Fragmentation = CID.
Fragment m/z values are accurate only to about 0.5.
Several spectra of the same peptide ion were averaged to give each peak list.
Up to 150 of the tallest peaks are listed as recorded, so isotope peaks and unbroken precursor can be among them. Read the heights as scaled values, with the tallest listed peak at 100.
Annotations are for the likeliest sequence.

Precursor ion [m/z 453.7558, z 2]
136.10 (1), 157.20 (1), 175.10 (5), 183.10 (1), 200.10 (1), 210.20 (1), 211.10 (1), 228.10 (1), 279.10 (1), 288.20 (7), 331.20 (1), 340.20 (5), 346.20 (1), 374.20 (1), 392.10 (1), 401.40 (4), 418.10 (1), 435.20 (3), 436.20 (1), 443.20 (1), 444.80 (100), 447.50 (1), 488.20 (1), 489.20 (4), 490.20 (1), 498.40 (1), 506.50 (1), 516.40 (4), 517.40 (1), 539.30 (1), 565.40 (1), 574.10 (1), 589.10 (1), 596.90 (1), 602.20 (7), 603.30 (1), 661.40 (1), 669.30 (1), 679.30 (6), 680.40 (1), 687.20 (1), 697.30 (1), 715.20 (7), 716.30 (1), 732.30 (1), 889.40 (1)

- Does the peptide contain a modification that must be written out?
  Modifications to report: none.

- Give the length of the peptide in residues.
  Its length is 7 residues.

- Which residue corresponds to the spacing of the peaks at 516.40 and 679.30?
  Spacing 162.90 -> tyrosine (Y), residue mass 163.06.

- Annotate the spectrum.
  175.10 -> y1, 288.20 -> y2, 340.20 -> y5++, 401.40 -> y3, 444.80 -> p-H2O++, 489.20 -> b4-NH3, 490.20 -> b4-NH3 13C, 516.40 -> y4, 517.40 -> y4 13C, 602.20 -> b5-NH3, 603.30 -> b5-NH3 13C, 679.30 -> y5, 680.40 -> y5 13C

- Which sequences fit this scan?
  QVYDLIR
P(correct): 99%

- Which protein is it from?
  Homocitrate synthase, mitochondrial (lys4, Q9Y823), residues 205 to 211.